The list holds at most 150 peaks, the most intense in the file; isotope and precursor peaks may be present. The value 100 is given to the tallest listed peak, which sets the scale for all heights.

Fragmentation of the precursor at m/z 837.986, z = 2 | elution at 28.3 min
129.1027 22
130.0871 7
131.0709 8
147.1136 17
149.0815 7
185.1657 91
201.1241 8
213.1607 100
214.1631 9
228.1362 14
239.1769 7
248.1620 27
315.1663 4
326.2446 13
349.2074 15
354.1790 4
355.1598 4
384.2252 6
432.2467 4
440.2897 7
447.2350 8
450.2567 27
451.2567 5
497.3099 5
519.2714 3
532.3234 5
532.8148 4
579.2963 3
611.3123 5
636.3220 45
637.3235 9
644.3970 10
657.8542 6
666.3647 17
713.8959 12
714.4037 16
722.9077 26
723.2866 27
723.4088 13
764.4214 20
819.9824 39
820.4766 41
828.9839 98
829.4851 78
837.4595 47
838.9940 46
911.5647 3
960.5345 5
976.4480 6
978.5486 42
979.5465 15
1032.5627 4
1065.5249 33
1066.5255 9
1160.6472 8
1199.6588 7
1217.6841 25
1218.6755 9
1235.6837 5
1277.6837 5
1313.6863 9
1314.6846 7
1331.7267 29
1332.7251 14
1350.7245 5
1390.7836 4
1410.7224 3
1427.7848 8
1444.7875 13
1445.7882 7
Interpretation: LVINGK[+72.0211]TLKGETTTK - 75%
Observed mass: 1673.957 Da
Fragment matches: 147.11 y1+, 248.16 y2+, 349.21 y3+, 450.26 y4+, 579.30 y5+, 636.32 y6+, 764.42 y7+, 978.55 y9+, 1235.68 y11+, 213.16 b2+, 326.24 b3+, 440.29 b4+, 497.31 b5+, 911.56 b8+, 714.40 b13++, 129.10 y1-H2O+, 130.09 y1-NH3+, 432.25 y4-H2O+, 960.53 y9-H2O+, 1160.65 y10-H2O+, 1217.68 y11-H2O+, 1331.73 y12-H2O+, 666.36 y12-H2O++, 1444.79 y13-H2O+, 722.91 y13-H2O++, 185.17 a2+, 828.98 precursor-H2O++, 228.14 int(IN), 315.17 int(KGE), 384.23 int(VING), 214.16 b2+ isotope, 451.26 y4+ isotope, 637.32 y6+ isotope, 723.41 y13-H2O++ isotope, 829.49 precursor-H2O++ isotope, 979.55 y9+ isotope, 1332.73 y12-H2O+ isotope, 1445.79 y13-H2O+ isotope

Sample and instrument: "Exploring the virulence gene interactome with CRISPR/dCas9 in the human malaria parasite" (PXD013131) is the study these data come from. Taxonomy: Plasmodium falciparum 3D7. The sample: strain: 3D7. The protein sample was treated with trypsin for digestion. Instrument used: Q Exactive HF-X. Fragmentation used: HCD.